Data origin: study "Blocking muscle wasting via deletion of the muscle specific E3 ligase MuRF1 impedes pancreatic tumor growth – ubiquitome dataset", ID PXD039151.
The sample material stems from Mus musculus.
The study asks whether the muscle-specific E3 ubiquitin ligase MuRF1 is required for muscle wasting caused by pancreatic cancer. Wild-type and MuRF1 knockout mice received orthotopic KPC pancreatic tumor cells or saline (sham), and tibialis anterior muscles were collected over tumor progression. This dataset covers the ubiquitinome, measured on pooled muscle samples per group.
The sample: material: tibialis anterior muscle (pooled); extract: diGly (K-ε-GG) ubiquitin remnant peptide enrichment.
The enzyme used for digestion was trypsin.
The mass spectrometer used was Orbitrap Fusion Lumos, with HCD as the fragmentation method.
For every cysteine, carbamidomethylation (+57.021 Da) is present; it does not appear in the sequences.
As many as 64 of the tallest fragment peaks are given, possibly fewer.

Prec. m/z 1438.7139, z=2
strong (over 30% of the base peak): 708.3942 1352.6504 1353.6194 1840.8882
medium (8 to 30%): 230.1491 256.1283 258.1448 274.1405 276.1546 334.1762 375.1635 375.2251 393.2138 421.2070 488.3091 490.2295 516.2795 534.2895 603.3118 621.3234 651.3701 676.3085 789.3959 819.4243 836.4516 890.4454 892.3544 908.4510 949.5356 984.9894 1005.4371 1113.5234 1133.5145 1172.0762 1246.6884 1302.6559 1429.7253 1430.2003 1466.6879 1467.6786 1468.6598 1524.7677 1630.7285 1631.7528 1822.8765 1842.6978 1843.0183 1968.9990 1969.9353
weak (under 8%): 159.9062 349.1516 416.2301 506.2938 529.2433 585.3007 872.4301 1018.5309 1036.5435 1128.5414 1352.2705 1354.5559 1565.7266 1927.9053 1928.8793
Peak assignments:
ion	m/z
internal TK	230.15
b(3)-H2O	256.13
y(2)-H2O	258.14
b(3)	274.14
y(2)	276.15
internal SVF	334.18
internal QGY	349.15
internal SWT	375.16
y(3)	375.23
a(4)	393.21
internal WTK	416.23
b(4)	421.21
y(4)	488.31
a(5)	506.29
b(5)-H2O	516.28
b(5)	534.29
b(6)-H2O	603.31
b(6)	621.32
y(5)	651.37
y(6)	708.39
b(7)-H2O	789.40
y(7)-NH3	819.42
y(7)	836.45
y(15)^2+	872.43
b(8)-H2O	890.45
b(8)	908.45
y(8)	949.54
y(17)^2+	984.99
b(9)-H2O	1018.53
b(9)	1036.54
b(20)^2+	1113.52
y(19)^2+	1128.54
y(20)^2+	1172.08
b(11)	1246.69
y(12)	1352.65
parent-H2O^2+	1429.73
parent-NH3^2+	1430.20
y(13)	1467.68
b(13)	1524.77
y(14)	1630.73
y(16)-H2O	1822.88
y(16)	1840.89
b(17)	1927.91
y(17)	1969.00
Sequence: SSVFLSWTKPIYDGGCEIQGYIVEK
Estimated probability: 99%
Modified residues: only the fixed ones
Elemental formula: C132H198N30O40S
Precursor mass error: +1.0 ppm
Matched intensity: 77%
Bond coverage: 17 of 24
Neutral mass: 2875.413 Da
Order taken from the database: S1-V3, W7-T8, G14-E17, E24-K25